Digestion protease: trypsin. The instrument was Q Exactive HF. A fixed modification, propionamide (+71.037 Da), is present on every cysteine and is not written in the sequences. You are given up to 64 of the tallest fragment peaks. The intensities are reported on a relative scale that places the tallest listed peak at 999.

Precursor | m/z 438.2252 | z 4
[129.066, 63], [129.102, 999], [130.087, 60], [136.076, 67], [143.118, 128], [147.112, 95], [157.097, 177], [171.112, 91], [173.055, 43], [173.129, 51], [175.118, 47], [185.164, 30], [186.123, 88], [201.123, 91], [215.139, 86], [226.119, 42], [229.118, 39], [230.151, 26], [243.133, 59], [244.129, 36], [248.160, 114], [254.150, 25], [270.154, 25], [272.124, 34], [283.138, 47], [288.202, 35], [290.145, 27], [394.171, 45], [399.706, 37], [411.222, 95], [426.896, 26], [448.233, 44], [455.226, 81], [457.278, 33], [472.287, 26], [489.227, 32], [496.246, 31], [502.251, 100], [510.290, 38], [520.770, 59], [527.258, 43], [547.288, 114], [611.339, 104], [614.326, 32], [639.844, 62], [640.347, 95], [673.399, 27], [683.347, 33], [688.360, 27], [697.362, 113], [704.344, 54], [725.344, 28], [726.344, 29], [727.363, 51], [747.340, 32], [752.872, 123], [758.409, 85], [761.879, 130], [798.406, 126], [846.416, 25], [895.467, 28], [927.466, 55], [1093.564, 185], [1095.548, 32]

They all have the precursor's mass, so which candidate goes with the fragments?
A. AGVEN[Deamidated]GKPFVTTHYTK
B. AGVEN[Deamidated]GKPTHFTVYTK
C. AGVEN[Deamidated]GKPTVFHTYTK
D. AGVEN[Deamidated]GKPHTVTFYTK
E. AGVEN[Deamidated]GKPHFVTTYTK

Which one? B, AGVEN[Deamidated]GKPTHFTVYTK. Matched b and y fragment ions: 11 for A, 15 for B, 13 for C, 12 for D and 11 for E.

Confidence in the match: 98%
Peaks accounted for:
b2	129.066
y1-H2O	129.102
y1-NH3	130.087
imm. Y	136.076
y1	147.112
y2-H2O	230.151
y2	248.160
y3	411.222
y11+++	426.896
y7++	448.233
y4	510.290
y9++	547.288
y5	611.339
y11++	639.844
y11++ 13C	640.347
internal PTHFTV	683.347
y12-H2O++	688.360
y12++	697.362
y13-H2O++	752.872
y6	758.409
y13++	761.879
y7	895.467
y9	1093.564